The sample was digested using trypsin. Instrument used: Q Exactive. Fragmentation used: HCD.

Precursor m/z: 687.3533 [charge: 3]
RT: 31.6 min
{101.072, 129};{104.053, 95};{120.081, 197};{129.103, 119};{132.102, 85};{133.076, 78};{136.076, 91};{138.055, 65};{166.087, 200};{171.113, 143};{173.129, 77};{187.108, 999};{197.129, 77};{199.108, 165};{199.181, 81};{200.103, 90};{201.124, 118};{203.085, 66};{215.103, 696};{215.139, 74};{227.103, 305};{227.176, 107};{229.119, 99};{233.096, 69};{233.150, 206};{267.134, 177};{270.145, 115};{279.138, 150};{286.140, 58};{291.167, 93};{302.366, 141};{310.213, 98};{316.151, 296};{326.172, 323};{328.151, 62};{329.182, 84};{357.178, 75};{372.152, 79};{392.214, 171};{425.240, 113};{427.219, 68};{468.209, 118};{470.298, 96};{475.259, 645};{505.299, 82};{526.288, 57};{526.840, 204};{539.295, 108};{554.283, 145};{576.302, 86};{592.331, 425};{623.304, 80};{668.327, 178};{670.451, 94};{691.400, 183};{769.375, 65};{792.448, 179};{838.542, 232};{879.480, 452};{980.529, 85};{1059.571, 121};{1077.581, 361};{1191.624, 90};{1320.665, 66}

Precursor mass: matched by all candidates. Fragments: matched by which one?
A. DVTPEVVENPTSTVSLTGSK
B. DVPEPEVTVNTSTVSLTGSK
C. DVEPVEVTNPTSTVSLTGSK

Best fit: A

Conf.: secure
Annotated peaks: {"291.167": "y3", "392.214": "y4", "505.299": "y5", "592.331": "y6", "691.400": "y7", "792.448": "y8", "879.480": "y9", "980.529": "y10", "1077.581": "y11", "539.295": "y11^2", "1191.624": "y12", "1320.665": "y13", "215.103": "b2", "316.151": "b3", "129.103": "y1-H2O", "1059.571": "y11-H2O", "623.304": "b6-H2O", "187.108": "a2", "171.113": "internal-TP-CO", "173.129": "internal-VT-CO", "197.129": "internal-LT-H2O", "199.108": "internal-TP", "201.124": "internal-VT", "215.139": "internal-LT", "227.103": "internal-PE", "229.119": "internal-EV", "286.140": "internal-PTS", "326.172": "internal-PEV", "328.151": "internal-TPE", "425.240": "internal-PEVV", "427.219": "internal-VTPE", "554.283": "internal-PEVVE", "668.327": "internal-PEVVEN"}